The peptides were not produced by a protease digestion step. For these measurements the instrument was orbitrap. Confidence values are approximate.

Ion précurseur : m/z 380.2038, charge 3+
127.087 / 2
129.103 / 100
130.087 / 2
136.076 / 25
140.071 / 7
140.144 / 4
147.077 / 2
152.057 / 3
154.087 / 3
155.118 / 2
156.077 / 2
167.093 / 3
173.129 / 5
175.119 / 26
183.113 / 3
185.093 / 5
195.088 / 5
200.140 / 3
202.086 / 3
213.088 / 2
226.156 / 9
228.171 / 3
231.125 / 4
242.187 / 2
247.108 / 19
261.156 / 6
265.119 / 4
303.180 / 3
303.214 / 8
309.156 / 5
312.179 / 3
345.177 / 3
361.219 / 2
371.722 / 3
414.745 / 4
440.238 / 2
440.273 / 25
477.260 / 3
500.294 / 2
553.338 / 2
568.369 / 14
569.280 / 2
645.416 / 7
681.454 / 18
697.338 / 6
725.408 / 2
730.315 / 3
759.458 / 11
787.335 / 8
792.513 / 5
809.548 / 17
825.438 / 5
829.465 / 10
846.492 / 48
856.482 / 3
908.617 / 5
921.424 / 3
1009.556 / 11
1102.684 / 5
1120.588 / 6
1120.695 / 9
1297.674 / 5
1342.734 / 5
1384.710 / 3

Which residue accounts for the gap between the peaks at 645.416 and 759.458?
The separation is 114.042, consistent with asparagine (N) at residue mass 114.043.

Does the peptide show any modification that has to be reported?
None to report.

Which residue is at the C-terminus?
R, that is, arginine.

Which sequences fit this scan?
#1 EYSNKRVSR 99%

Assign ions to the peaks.
ion	m/z
immonium Y	136.076
y1	175.119
a2	265.119
y3	361.219
y6-NH3++	371.722
y7-H2O++	414.745
y4-NH3	500.294
y5	645.416
y6	759.458
y7-NH3	829.465
y7	846.492
y8	1009.556

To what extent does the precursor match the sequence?
Since the calculated m/z is 380.2036, the error works out to +0.4 ppm.

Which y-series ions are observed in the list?
y1, y3, y5, y6, y7 and y8.

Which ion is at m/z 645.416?
Ion: y5. m/z: 645.416. Corresponds to the last 5 residues (KRVSR), charge 1+.

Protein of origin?
Nuclear factor of activated T-cells, cytoplasmic 4 (NFATC4, Q14934), residues 652 to 660.